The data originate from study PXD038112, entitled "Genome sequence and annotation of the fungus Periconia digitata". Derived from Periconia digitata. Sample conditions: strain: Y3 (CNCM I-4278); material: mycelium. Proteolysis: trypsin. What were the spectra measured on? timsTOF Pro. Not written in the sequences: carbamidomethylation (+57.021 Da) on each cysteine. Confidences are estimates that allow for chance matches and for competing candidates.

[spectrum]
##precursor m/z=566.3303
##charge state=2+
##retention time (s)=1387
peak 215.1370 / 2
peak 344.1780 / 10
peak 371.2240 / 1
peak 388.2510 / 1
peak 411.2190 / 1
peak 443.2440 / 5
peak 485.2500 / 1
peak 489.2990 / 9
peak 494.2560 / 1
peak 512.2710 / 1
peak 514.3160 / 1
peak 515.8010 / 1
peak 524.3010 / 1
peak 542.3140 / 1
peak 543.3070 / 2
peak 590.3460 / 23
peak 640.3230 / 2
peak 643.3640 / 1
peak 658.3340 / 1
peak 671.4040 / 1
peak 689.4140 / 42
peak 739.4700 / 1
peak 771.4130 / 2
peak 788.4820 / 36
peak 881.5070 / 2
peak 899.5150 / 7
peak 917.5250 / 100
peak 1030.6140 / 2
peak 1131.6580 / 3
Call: TIEVVTTQLK [very high]
Modified residues: none | Formula: C50H90N12O17 | Mass error: -7.6 ppm | Share of listed intensity explained: 94% | Backbone bonds with an ion: 7 of 9 | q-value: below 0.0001 | Protein: Triosephosphate isomerase (PDIGIT_LOCUS14128, A0A9W4XWJ0) | Taxon: Periconia digitata
Fragment ions: y3 = 388.25; y4 = 489.30; y5 = 590.35; y6 = 689.41; y7 = 788.48; y8 = 917.53; y9 = 1030.61; y9++ = 515.80; b2 = 215.14; b3 = 344.18; b4 = 443.24; b5 = 542.31; b6 = 643.36; y3-NH3 = 371.22; y6-H2O = 671.40; y8-H2O = 899.52; b5-H2O = 524.30; a5 = 514.32; parent = 1131.66